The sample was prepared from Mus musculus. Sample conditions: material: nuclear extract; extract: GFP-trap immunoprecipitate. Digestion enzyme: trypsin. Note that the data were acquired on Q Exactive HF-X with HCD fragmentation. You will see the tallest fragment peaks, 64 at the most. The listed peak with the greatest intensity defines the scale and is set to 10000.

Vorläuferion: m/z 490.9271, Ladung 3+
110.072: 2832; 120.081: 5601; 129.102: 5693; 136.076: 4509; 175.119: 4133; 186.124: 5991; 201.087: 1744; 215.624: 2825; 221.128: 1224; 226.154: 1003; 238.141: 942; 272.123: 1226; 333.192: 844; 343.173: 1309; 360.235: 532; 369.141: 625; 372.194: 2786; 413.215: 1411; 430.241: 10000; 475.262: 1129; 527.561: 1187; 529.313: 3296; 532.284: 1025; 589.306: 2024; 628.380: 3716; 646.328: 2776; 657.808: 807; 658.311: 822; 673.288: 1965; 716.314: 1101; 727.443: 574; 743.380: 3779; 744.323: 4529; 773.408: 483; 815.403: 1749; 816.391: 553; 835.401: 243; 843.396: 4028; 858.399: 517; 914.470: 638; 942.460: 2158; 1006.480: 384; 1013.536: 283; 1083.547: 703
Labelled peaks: y1 at 175.119, y3 at 333.192, y4 at 430.241, y4++ at 215.624, y5 at 529.313, y6 at 628.380, y7 at 727.443, b6 at 673.288, b7 at 744.323, b8 at 843.396, b9 at 942.460, y4-NH3 at 413.215, b12-H2O++ at 589.306, a3 at 372.194, a8 at 815.403, a9 at 914.470
Plausible peptides:
- RNEESGAVVVPGTR: 0.99
Chemical formula: C60H103N21O22; Theoretical neutral mass: 1469.7587 Da; Error: +0.6 ppm; Share of listed intensity explained: 49%; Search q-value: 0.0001; Protein match: Exonuclease 1 (Exo1, Q9QZ11); Residues: 488-501; Order taken from the database: R1-G6, G12-T13
Probable second peptide in the scan: NVAEALGHSPKDPGGGGGSVR (4+, m/z 491.25): y5 at 475.262, y6 at 532.284, y8 at 646.328, y9 at 743.380, y12 at 1083.547